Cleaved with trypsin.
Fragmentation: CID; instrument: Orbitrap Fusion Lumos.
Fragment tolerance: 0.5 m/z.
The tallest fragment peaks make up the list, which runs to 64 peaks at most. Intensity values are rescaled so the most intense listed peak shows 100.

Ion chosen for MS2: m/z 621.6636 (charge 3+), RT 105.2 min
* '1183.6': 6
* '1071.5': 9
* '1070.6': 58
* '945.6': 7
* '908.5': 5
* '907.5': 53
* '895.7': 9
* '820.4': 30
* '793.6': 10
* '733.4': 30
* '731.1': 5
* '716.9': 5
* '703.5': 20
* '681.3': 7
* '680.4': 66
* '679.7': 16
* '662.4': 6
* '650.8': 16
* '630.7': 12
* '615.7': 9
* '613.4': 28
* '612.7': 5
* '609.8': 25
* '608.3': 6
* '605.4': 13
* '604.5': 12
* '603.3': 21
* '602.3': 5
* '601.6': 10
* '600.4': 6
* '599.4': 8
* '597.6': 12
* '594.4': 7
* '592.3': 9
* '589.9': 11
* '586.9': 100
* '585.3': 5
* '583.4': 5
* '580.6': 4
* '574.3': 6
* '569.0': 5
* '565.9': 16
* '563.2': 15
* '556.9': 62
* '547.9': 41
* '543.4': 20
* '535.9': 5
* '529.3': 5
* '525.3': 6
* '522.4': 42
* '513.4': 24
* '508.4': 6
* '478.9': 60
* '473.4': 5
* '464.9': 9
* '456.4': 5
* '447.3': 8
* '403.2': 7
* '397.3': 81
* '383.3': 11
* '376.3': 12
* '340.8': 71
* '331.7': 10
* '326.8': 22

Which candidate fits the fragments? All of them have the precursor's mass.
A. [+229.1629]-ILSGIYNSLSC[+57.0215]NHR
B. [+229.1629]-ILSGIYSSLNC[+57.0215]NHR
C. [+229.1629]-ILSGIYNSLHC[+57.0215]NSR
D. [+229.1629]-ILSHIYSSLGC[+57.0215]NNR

Answer: D ([+229.1629]-ILSHIYSSLGC[+57.0215]NNR).

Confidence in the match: 99%
Identified fragments: 403.2 = y3, 563.2 = y4, 733.4 = y6, 820.4 = y7, 907.5 = y8, 1070.6 = y9, 535.9 = y9^2, 1183.6 = y10, 592.3 = y10^2, 456.4 = b2, 543.4 = b3, 680.4 = b4, 340.8 = b4^2, 793.6 = b5, 397.3 = b5^2, 478.9 = b6^2, 522.4 = b7^2, 565.9 = b8^2, 650.8 = b10^2, 731.1 = b11^2, 602.3 = y5-H2O, 603.3 = y5-NH3, 583.4 = y10-H2O^2, 525.3 = b3-H2O, 662.4 = b4-H2O, 513.4 = b7-H2O^2, 556.9 = b8-H2O^2, 613.4 = b9-H2O^2, 615.7 = p-H2O^3, 681.3 = b4+i, 908.5 = y8+i, 1071.5 = y9+i